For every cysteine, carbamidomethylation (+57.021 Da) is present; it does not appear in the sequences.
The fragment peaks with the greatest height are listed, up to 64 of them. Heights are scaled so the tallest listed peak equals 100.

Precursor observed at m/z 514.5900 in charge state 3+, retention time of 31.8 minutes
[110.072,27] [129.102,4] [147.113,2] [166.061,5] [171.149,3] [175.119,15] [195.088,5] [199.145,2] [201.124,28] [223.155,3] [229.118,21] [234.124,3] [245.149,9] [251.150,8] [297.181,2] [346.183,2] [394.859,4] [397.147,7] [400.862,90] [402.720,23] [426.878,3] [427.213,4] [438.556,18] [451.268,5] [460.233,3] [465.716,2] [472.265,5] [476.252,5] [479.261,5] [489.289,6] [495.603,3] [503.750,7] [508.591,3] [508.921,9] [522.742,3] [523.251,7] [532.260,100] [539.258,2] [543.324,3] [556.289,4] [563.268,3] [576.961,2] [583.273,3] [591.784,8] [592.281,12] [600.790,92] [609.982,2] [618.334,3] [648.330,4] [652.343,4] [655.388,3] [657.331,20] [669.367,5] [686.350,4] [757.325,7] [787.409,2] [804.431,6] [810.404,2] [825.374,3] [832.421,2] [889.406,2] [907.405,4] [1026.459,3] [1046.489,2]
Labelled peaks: 175.119 (y(1) +R), 489.289 (y(4) +SAR), 245.149 (y(4)^2), 618.334 (y(5) +E), 804.431 (y(7) +SV), 402.720 (y(7)^2), 460.233 (y(8)^2 +D), 503.750 (y(9)^2 +S), 532.260 (y(10)^2 +G), 600.790 (y(11)^2 +H), 400.862 (y(11)^3), 657.331 (y(12)^2 +I), 438.556 (y(12)^3), 476.252 (y(13)^3 +L), 229.118 (b(2) +N(deam)L), 479.261 (b(4) +IH), 825.374 (b(8)), 472.265 (y(4)-NH3), 787.409 (y(7)-NH3), 1046.489 (y(10)-NH3), 523.251 (y(10)-H2O^2), 591.784 (y(11)-H2O^2), 592.281 (y(11)-NH3^2), 648.330 (y(12)-H2O^2), 201.124 (a(2)), 451.268 (a(4)), 508.591 (precursor-H2O^3), 508.921 (precursor-NH3^3), 195.088 (int(HG)), 223.155 (int(IH-CO)), 251.150 (int(IH)), 397.147 (int(HGSD)), 110.072 (imm(H))
Match: N(deam)LIHGSDSVESARR
Confidence: 90%
Modifications: deamidation on N1
Formula: C62H104N22O24
Calculated monoisotopic mass: 1540.7594 Da
Error: -7.3 ppm
Share of listed intensity explained: 85%
Measured neutral mass: 1540.748 Da
Order taken from the database: S11-R13

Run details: The sample was sourced from Homo sapiens. Proteolysis: trypsin. Ion dissociation was performed by HCD.